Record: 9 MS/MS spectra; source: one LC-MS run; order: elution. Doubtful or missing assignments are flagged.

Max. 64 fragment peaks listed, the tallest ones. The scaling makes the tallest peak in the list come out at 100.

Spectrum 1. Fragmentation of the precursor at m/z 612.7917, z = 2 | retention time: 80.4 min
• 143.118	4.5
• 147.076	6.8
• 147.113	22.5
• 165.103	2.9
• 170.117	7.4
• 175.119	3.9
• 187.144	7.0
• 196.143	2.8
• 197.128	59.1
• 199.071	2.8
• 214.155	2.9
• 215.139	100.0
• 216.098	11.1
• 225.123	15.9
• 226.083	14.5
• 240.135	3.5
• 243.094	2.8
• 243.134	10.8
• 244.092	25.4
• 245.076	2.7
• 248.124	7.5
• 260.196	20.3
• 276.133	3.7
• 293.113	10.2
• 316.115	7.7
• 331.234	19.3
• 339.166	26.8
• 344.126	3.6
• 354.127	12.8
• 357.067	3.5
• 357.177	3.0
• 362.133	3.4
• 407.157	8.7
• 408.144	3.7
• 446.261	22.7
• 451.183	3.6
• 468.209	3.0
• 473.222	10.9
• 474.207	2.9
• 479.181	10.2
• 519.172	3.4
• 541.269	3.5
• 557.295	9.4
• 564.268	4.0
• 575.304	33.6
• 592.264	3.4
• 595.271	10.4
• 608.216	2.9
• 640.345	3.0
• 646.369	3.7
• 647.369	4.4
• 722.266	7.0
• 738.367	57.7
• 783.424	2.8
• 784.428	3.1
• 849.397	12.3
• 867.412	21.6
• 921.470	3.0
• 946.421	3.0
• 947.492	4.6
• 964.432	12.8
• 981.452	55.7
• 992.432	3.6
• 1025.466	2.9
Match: EINEYEDALK at M+1
P(correct): 90%
Other contenders: none found
Calculated monoisotopic mass: 1222.5717 Da; Cleavages seen: 8 of 9; Taxon: Bdellovibrio bacteriovorus
Fragment matches:
mz,ion
147.11,y1
260.20,y2
331.23,y3
446.26,y4
575.30,y5
738.37,y6
867.41,y7
981.45,y8
243.13,b2
357.18,b3
557.30,y5-18
849.40,y7-18
964.43,y8-17
225.12,b2-18
339.17,b3-18
468.21,b4-18
215.14,a2
216.10,internal NE-28
226.08,internal NE-18
244.09,internal NE
245.08,internal ED
293.11,internal EY
316.12,internal EDA
407.16,internal NEY

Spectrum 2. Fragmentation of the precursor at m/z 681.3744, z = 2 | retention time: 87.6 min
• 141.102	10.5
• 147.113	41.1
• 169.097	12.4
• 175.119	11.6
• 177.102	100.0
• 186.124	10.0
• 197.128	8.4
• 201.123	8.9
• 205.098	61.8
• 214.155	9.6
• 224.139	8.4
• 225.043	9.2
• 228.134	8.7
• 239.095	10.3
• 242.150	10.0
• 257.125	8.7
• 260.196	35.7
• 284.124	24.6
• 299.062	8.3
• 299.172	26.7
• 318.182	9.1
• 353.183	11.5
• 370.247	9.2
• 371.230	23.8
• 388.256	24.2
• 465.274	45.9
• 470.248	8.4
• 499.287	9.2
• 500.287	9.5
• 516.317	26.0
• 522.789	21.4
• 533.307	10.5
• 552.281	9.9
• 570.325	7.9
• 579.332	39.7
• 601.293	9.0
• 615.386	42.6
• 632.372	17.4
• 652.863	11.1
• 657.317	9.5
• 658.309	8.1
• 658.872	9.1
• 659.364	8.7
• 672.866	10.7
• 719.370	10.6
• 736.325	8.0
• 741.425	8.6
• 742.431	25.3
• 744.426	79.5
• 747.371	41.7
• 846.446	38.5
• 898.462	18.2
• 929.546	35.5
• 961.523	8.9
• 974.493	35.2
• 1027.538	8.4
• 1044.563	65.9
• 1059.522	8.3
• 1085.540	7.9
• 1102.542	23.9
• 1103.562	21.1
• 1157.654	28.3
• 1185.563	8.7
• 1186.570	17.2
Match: GFLDK[Carbamidomethyl]EVQQLK
P(correct): 75%
Other contenders: none found
Fragment matches:
mz,ion
147.11,y1
260.20,y2
388.26,y3
516.32,y4
615.39,y5
744.43,y6
929.55,y7
465.27,y7^2
1044.56,y8
522.79,y8^2
1157.65,y9
579.33,y9^2
652.86,y10^2
205.10,b2
318.18,b3
747.37,b6
846.45,b7
974.49,b8
1102.54,b9
370.25,y3-18
371.23,y3-17
499.29,y4-17
1027.54,y8-17
570.33,y9-18^2
601.29,b5-17
1085.54,b9-17
177.10,a2
719.37,a6
672.87,precursor-17^2
214.16,internal QL-28
228.13,internal VQ
242.15,internal QL
257.13,internal QQ

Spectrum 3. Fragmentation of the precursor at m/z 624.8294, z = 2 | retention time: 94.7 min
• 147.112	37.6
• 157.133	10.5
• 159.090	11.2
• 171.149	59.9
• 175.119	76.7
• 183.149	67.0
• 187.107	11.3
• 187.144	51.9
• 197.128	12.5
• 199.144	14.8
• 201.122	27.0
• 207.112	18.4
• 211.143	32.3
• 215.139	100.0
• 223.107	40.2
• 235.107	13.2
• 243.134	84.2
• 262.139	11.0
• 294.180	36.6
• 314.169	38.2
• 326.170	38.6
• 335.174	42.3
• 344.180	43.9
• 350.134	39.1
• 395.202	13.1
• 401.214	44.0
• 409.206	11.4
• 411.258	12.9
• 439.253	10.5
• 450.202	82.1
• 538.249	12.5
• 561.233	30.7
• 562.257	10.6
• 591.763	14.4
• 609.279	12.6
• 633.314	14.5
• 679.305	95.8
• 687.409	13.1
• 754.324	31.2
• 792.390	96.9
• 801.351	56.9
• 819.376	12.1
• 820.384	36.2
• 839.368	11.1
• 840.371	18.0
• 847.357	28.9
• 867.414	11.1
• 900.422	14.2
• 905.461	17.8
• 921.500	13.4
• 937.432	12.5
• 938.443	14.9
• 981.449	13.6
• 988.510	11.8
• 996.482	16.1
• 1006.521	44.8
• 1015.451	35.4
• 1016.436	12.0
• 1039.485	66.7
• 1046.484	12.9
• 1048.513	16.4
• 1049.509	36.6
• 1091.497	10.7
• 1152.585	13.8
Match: LETLLTQN[Deamidated]GMK
P(correct): 99%
Other contenders: none found
Calculated monoisotopic mass: 1247.6431 Da; Cleavages seen: 7 of 10; Taxon: Bdellovibrio bacteriovorus
Fragment matches:
mz,ion
147.11,y1
335.17,y3
450.20,y4
679.31,y6
792.39,y7
1006.52,y9
243.13,b2
344.18,b3
561.23,y5-17
988.51,y9-18
326.17,b3-18
439.25,b4-18
215.14,a2

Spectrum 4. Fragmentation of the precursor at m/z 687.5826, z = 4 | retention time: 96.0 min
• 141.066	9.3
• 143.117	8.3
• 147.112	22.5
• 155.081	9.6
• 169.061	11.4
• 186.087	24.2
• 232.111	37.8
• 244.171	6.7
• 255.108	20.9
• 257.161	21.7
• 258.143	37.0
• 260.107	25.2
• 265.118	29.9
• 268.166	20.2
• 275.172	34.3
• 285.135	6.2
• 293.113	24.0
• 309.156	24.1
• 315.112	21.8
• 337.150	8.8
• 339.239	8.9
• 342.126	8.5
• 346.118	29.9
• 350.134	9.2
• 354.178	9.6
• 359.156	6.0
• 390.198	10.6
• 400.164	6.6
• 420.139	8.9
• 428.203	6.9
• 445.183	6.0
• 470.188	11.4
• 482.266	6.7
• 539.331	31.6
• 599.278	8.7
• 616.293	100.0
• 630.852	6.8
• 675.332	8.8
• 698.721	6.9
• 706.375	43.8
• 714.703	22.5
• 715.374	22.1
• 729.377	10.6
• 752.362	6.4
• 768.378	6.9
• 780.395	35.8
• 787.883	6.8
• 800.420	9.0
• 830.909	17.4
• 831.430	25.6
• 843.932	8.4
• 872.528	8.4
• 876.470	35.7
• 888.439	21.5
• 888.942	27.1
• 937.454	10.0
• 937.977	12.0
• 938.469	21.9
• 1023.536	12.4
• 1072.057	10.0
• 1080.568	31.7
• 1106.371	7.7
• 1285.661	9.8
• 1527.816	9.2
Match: ANC[Carbamidomethyl]VC[Carbamidomethyl]PGLVDTPIHQFHALPEDQK at M+1
P(correct): 99%
Other contenders: none found
Calculated monoisotopic mass: 2745.3003 Da; Cleavages seen: 14 of 23; Taxon: Bdellovibrio bacteriovorus
Fragment matches:
mz,ion
147.11,y1
275.17,y2
390.20,y3
616.29,y5
729.38,y6
800.42,y7
675.33,y11^2
780.40,y13^2
888.44,y15^2
937.98,y16^2
714.70,y19^3
186.09,b2
346.12,b3
445.18,b4
257.16,y2-18
258.14,y2-17
169.06,b2-17
268.17,internal PGL
315.11,internal C[Carbamidomethyl]PG
342.13,internal PED
420.14,internal C[Carbamidomethyl]VC[Carbamidomethyl]
470.19,internal PEDQ
888.94,y15^2 isotope

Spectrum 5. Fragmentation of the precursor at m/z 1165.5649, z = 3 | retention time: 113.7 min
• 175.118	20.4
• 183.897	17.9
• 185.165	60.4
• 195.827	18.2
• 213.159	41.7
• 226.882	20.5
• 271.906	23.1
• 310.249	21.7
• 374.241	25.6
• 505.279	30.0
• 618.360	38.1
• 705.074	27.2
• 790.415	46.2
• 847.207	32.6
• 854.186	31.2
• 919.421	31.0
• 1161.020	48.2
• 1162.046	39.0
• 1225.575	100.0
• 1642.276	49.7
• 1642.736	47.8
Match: IVSSGGEVTVATHPSGWQMTGSVGSQYGDIMVQK at M+1
P(correct): 60%
Other contenders: none found
Fragment matches:
mz,ion
374.24,y3
505.28,y4
618.36,y5
790.42,y7
1225.58,y11
213.16,b2
185.17,a2

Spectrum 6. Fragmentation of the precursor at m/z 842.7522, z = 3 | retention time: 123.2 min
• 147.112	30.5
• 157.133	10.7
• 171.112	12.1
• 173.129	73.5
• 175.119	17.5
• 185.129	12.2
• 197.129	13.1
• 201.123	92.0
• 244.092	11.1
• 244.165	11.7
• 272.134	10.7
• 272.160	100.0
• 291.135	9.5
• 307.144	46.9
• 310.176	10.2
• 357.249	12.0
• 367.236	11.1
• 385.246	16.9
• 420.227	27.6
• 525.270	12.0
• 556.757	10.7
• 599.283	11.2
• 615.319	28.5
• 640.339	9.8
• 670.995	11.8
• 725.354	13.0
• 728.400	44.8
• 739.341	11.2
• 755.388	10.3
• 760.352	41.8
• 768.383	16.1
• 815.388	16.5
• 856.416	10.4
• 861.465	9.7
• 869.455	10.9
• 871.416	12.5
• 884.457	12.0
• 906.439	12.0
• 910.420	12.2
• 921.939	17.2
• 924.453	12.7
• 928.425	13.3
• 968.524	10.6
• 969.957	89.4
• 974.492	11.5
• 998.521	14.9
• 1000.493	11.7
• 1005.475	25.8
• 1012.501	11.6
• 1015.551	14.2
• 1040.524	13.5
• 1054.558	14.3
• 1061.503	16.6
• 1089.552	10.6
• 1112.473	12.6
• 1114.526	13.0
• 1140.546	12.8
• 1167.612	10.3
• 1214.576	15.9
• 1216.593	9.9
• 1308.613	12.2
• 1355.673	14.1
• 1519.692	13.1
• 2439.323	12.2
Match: SLALMAPPDHALHMISDYAALC[Carbamidomethyl]K at M+1
P(correct): 99%
Other contenders: none found
Calculated monoisotopic mass: 2524.2277 Da; Cleavages seen: 12 of 22; Taxon: Bdellovibrio bacteriovorus
Fragment matches:
mz,ion
147.11,y1
307.14,y2
420.23,y3
725.35,y6
1040.52,y9
1308.61,y11
815.39,y14^2
969.96,y17^2
1005.48,y18^2
201.12,b2
272.16,b3
385.25,b4
367.24,b4-18
173.13,a2
244.17,a3
357.25,a4
157.13,internal LA-28
185.13,internal LA

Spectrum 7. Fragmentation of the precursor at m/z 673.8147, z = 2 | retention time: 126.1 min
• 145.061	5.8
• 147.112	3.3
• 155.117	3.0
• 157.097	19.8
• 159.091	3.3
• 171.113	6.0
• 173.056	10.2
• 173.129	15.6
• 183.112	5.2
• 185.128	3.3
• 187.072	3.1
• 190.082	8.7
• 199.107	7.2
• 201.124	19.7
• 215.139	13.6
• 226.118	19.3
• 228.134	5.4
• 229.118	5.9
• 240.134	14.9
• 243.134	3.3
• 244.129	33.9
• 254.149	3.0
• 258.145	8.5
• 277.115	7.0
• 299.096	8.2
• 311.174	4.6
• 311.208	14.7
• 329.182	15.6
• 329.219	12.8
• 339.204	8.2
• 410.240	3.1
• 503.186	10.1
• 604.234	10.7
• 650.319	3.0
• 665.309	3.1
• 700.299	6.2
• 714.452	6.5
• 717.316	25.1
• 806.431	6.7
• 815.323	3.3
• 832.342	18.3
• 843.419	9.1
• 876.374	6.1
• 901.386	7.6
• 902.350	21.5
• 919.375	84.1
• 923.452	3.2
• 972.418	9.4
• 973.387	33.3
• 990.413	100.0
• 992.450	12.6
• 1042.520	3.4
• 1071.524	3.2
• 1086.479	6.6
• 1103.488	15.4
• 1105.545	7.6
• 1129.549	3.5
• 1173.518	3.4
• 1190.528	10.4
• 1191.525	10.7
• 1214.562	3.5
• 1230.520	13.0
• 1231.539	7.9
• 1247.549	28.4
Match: not identified

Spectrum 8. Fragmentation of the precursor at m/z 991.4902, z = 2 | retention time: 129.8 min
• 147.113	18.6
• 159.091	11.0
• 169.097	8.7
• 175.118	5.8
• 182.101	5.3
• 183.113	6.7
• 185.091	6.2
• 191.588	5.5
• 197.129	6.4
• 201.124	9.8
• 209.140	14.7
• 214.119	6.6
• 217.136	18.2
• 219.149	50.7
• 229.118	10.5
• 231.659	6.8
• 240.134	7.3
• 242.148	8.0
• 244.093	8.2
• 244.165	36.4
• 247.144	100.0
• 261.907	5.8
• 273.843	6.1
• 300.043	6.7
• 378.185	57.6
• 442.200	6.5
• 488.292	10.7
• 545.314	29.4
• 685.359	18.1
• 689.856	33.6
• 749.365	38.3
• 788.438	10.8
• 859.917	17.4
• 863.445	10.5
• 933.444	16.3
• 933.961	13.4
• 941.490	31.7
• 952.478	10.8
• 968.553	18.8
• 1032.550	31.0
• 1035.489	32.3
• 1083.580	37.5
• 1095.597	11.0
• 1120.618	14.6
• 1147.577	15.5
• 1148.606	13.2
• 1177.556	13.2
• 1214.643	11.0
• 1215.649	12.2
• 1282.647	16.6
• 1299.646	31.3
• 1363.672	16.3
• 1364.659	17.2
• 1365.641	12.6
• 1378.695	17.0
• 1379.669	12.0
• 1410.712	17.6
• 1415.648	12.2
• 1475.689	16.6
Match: FVMLQSEN[Deamidated]GLLGM[Oxidation]GPFPK
P(correct): 75%
Other contenders: none found
Fragment matches:
mz,ion
147.11,y1
244.17,y2
488.29,y4
545.31,y5
749.37,y7
1032.55,y10
1147.58,y11
1363.67,y13
247.14,b2
378.19,b3
968.55,y10-64
1083.58,y11-64
859.92,y16-17^2
219.15,a2

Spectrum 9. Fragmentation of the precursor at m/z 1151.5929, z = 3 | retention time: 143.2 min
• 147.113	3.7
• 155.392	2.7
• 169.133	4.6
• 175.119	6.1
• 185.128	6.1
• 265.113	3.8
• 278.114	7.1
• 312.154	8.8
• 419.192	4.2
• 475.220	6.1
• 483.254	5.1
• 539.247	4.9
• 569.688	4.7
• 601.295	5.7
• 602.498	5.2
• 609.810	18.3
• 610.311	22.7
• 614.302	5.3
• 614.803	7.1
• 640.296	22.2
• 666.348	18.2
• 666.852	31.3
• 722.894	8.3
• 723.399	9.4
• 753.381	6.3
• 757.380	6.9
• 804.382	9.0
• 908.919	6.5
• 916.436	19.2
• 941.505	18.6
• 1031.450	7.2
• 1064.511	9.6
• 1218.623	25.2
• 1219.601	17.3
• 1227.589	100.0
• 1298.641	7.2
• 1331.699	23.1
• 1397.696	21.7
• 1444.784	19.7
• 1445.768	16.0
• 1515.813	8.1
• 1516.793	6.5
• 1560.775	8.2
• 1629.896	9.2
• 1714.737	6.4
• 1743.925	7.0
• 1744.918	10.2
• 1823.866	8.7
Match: AIETADRLAYNLLALDFYGIPVDYLTDYNK at M+2
P(correct): 99%
Other contenders: none found
Calculated monoisotopic mass: 3449.7395 Da; Cleavages seen: 16 of 29; Taxon: Bdellovibrio bacteriovorus
Fragment matches:
mz,ion
147.11,y1
539.25,y4
640.30,y5
753.38,y6
916.44,y7
1227.59,y10
614.30,y10^2
1397.70,y12
1560.78,y13
185.13,b2
757.38,b7
941.51,b9
1218.62,b11
609.81,b11^2
1331.70,b12
666.35,b12^2
1444.78,b13
722.89,b13^2
1515.81,b14
1743.93,b16
278.11,internal YN
312.15,internal PVD
475.22,internal PVDY
610.31,b11^2 isotope
614.80,y10^2 isotope
666.85,b12^2 isotope
723.40,b13^2 isotope
1744.92,b16 isotope

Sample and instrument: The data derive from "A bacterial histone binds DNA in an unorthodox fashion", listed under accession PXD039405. Experimental condition: organism: Bdellovibrio bacteriovorus; material: cells; extract: whole cell extract; method: Q Exactive, HCD, 120 min gradient. Digest: trypsin. Dissociation method: HCD.